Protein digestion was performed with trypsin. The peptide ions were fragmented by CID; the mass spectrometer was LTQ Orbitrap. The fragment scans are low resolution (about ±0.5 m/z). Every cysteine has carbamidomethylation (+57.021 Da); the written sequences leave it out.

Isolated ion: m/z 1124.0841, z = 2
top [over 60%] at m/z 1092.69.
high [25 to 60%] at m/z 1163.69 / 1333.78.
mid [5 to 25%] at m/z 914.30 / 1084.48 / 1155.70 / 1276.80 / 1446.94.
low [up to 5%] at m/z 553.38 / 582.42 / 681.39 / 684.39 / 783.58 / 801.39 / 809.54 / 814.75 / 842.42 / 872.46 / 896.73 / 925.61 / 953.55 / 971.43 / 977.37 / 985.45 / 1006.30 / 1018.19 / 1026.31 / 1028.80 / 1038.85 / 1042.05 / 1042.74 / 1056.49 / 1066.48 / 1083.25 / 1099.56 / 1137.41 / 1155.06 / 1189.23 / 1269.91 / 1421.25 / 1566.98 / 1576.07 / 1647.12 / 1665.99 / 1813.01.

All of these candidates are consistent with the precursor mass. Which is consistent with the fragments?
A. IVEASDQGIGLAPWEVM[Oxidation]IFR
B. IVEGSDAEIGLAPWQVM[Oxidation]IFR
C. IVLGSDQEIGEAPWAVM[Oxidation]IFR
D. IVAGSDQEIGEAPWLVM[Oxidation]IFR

Candidate B. Matched b and y ions per candidate: 9 for A, 20 for B, 7 for C and 8 for D.

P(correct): 0.99
Explained peaks:
582.42 → y4
681.39 → y5
801.39 → b8
809.54 → y6
971.43 → b10
1066.48 → b11-H2O
1084.48 → b11
1092.69 → y8
1155.70 → b12
1163.69 → y9
1276.80 → y10
1333.78 → y11
1446.94 → y12
1576.07 → y13
1665.99 → b16
1813.01 → b17